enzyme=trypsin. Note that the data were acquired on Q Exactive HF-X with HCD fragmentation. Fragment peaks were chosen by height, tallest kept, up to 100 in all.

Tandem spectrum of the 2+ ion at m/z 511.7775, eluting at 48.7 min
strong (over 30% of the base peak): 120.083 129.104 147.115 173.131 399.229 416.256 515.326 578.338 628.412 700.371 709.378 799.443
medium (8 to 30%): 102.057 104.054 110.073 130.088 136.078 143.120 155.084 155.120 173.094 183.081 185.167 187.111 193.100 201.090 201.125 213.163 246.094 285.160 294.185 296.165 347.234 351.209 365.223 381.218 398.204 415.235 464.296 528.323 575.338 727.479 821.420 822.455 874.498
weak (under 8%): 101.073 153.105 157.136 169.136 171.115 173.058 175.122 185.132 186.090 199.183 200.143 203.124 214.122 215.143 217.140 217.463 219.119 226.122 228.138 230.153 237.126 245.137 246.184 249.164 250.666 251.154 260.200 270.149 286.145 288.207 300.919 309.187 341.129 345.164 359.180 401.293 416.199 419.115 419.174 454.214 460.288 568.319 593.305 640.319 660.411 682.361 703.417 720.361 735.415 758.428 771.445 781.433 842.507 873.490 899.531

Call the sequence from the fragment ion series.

Precursor m/z 511.7775, charge 2+, neutral mass 1021.540 Da.

Beginning at water plus a proton (19.018), read the y ions from the C-terminus:
y1 147.115: +128.097 = K
y2 294.185: +147.070 = F
y3 365.223: +71.038 = A
y4 464.296: +99.073 = V
y5 578.338: +114.042 = N
y6 709.378: +131.040 = M
Whole peptide (MH+) minus the last y ion: 313.17 = an unread stretch

These singly charged ions give only part of the sequence: [gap 313.17]MNVAFK.

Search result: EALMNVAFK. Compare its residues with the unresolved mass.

EAL accounts for the 313.17 gap (calc. 313.164).
The peptide's calculated mass is 1021.527 Da.

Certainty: firm
Labelled peaks:
a1	102.06
Imm-M	104.05
Imm-F	120.08
y1-H2O	129.10
y1-NH3	130.09
y1	147.12
a2	173.09
b2-H2O	183.08
b2	201.09
int(NVA)	285.16
y2	294.19
b3-H2O	296.17
int(MNV)	345.16
int(LMN)	359.18
y3	365.22
int(MNVA)	416.20
y4	464.30
y5	578.34
b6-H2O	640.32
y6	709.38